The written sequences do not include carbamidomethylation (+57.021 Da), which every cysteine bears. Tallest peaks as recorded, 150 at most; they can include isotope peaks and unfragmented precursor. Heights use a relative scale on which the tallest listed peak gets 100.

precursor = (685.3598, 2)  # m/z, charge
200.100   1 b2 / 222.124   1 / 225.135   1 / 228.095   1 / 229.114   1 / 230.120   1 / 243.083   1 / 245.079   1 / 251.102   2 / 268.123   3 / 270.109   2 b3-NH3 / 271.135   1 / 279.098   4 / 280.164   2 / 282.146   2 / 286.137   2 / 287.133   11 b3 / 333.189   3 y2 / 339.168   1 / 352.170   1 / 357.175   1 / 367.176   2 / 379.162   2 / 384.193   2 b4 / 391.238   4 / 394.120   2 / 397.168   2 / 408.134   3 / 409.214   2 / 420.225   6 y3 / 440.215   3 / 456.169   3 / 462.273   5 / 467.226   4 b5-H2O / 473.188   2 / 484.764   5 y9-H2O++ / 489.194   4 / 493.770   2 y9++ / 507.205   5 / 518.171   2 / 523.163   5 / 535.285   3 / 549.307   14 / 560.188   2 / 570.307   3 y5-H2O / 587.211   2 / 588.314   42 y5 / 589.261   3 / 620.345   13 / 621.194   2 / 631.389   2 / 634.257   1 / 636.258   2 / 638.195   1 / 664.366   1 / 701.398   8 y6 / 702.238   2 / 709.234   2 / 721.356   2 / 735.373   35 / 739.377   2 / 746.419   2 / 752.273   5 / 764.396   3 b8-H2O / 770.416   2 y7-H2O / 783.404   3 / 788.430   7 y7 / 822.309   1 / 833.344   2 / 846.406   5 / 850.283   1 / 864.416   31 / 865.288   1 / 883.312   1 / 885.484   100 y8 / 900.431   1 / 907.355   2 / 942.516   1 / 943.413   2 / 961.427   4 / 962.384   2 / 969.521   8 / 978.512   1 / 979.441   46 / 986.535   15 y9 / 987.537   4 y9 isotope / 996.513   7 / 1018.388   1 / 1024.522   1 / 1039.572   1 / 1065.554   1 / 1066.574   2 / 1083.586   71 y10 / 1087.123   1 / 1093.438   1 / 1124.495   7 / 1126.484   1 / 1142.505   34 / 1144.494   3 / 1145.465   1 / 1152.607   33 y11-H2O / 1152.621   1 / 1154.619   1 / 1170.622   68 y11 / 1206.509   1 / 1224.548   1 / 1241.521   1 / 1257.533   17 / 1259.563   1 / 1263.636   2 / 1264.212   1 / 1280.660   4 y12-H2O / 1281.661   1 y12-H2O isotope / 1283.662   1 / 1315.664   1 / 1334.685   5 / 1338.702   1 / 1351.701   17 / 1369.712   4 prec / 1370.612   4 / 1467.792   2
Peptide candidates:
1. AQSPTPSLPASWK, secure
Formula: C62H96N16O19
Mass error: +0.9 ppm
Intensity explained: 50%
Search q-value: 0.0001

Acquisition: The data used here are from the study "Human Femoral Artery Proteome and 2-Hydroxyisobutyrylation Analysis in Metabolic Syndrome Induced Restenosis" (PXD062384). Organism of origin: Homo sapiens. Protease used: trypsin. Acquired on timsTOF Pro. Fragments with a clear isotope pattern were recalculated as singly charged ions.